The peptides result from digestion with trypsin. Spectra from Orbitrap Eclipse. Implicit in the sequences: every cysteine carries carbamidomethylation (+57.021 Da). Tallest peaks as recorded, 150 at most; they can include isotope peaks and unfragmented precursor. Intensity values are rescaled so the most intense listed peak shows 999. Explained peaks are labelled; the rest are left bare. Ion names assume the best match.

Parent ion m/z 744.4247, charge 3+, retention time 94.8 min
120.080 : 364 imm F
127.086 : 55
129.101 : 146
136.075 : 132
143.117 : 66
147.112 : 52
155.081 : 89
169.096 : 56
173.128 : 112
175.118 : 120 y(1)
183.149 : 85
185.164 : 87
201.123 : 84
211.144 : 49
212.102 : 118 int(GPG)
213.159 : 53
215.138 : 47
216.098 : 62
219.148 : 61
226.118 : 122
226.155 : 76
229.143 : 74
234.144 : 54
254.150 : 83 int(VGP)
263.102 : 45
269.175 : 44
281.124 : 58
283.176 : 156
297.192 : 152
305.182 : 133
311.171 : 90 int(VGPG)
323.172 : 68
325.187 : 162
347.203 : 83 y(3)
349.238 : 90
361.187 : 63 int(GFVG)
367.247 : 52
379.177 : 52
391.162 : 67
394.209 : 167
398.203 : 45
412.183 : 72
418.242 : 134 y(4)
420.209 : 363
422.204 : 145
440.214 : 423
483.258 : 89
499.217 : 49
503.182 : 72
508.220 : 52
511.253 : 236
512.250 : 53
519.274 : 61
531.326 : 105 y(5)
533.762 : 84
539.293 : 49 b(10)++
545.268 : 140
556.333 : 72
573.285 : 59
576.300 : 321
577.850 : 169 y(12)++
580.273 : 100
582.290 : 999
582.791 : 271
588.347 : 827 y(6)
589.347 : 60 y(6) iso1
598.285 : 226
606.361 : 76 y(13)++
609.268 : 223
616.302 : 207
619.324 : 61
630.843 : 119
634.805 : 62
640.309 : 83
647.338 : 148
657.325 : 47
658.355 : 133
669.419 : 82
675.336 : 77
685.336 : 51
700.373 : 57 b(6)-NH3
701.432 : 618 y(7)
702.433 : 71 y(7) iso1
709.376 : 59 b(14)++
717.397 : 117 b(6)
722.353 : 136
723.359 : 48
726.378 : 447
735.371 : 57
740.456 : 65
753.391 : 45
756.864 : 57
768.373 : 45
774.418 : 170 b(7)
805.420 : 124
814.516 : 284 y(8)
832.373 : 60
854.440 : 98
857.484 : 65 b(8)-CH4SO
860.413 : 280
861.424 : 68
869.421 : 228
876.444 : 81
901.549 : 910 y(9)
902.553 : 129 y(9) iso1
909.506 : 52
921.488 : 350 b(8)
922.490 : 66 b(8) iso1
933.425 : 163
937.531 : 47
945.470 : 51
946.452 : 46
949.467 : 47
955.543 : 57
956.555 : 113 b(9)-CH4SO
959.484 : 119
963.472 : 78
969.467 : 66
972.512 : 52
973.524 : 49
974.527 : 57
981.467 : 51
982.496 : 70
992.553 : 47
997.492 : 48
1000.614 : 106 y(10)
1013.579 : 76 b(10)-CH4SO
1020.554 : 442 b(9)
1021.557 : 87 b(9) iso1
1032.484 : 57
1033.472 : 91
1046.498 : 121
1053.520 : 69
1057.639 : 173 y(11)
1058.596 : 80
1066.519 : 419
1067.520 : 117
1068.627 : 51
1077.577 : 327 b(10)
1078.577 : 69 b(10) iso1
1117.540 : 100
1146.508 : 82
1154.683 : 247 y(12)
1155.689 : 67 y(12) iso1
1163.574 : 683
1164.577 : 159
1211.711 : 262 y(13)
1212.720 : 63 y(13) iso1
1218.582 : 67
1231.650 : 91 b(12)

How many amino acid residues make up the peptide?
Its length is 22 residues.

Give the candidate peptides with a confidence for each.
KIM(ox)QSIGFVGPGVSLIGLATAR (prob. 99%)

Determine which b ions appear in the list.
b6, b7, b8, b9, b10, b12 and b14.

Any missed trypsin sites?
The missed-cleavage count is 1, with no cut after K1.

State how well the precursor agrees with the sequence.
Calc. m/z 744.4242, error +0.7 ppm.

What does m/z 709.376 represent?
m/z 709.376, ion b(14)++, the first 14 residues (KIMQSIGFVGPGVS), charge 2+.